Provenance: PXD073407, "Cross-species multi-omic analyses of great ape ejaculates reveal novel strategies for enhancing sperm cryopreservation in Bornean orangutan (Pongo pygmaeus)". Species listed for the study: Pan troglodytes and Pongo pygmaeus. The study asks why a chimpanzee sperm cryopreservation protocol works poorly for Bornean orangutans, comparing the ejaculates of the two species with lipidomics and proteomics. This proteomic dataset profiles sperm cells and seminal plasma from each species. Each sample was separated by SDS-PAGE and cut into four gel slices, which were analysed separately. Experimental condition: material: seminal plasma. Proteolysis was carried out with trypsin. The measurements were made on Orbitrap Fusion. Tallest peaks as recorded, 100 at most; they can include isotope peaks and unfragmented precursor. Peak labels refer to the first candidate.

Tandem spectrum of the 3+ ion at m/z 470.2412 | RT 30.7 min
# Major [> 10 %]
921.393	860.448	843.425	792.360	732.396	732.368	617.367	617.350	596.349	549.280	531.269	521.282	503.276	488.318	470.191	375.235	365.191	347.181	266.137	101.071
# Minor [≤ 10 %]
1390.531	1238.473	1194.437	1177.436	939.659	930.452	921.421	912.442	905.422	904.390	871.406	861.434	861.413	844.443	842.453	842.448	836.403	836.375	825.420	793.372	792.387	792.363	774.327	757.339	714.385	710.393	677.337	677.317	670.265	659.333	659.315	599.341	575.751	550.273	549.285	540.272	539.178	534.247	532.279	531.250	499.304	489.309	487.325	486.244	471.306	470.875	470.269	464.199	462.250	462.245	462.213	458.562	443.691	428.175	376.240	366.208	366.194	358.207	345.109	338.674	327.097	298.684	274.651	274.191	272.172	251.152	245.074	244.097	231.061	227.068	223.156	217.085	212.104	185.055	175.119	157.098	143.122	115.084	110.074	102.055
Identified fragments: y1 = 175.119 | y2 = 274.191 | y3 = 375.235 | y4 = 488.318 | y5 = 617.367 | y6 = 732.396 | y7 = 860.448 | b2 = 251.152 | b3 = 365.191 | b4 = 462.245 | b5 = 549.280 | b6 = 677.337 | b7 = 792.363 | b8 = 921.393 | y3-NH3 = 358.207 | y5-H2O = 599.341 | y6-H2O = 714.385 | y7-H2O = 842.448 | y7-NH3 = 843.425 | y8-NH3 = 930.452 | b3-H2O = 347.181 | b5-H2O = 531.269 | b5-H2O²⁺ = 266.137 | b6-H2O = 659.333 | b8-NH3 = 904.390 | a2 = 223.156 | a5 = 521.282 | internal NP = 212.104 | internal DE-H2O = 227.068 | internal DE = 245.074 | internal PSQD = 428.175 | Q immonium = 101.071 | E immonium = 102.055 | H immonium = 110.074 | b3 iso1 = 366.194 | y3 iso1 = 376.240
Proposed peptide: HINPSQDELTVR (near certain)
PTMs: none
Elemental formula: C59H97N19O21
Error: -6.3 ppm
Intensity explained: 63%
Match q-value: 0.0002
Order not shown by the fragments: H1-I2